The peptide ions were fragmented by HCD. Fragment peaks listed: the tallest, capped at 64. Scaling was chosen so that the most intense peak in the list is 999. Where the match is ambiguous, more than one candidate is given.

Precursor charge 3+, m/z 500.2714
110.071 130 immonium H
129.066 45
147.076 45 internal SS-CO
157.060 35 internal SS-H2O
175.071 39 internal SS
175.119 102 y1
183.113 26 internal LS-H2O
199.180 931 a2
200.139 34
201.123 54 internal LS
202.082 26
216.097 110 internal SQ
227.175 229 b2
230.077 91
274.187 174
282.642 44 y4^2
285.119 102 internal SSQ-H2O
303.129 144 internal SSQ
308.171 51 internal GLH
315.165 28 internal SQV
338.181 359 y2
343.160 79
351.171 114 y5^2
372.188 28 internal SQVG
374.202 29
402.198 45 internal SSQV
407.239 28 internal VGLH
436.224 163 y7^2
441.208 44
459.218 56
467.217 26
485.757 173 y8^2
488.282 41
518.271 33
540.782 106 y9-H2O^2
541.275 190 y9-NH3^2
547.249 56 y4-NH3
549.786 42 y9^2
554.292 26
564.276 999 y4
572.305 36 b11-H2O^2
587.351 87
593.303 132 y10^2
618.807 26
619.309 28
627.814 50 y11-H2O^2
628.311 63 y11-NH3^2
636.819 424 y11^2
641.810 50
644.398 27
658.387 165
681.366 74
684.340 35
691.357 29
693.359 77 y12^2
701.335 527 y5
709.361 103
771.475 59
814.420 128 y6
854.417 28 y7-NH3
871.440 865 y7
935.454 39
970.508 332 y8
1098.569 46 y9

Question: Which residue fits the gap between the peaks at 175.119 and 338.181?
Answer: The step is 163.062; tyrosine (Y) has residue mass 163.063 and matches it.

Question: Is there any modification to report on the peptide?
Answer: No modification to report.

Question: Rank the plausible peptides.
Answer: LLSSQVGLHPEYR (confidence 0.99)